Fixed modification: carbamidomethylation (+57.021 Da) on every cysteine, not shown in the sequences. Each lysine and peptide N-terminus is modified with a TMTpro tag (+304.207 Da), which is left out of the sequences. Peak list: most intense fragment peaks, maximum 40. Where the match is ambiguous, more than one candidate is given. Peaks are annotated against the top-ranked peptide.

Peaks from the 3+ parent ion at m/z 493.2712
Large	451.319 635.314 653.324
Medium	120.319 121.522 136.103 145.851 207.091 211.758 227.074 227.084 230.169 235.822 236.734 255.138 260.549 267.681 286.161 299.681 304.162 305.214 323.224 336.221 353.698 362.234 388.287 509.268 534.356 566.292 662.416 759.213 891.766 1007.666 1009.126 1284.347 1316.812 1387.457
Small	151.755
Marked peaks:
451.319  y1
635.314  b4-H2O
653.324  b4
534.356  y2-CH4SO
662.416  y4-CH4SO
267.681  y2-CH4SO^2
299.681  y2^2
509.268  b2
305.214  tag ion
566.292  b3
362.234  b1
Putative peptide: GM(+15.99)GSVGAM(+15.99)K - 0.99
Mods: oxidation on M2 and oxidation on M8
Chemical formula: C49[13C]14H110N12[15N]4O19S2
Monoisotopic mass: 1476.7926 Da
Precursor error: -0.5 ppm
Explained intensity: 46%

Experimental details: Protein digestion was performed with trypsin. MS instrument: Orbitrap Exploris 480. Processing: isotope clusters collapsed and converted to charge 1; other peaks left as measured.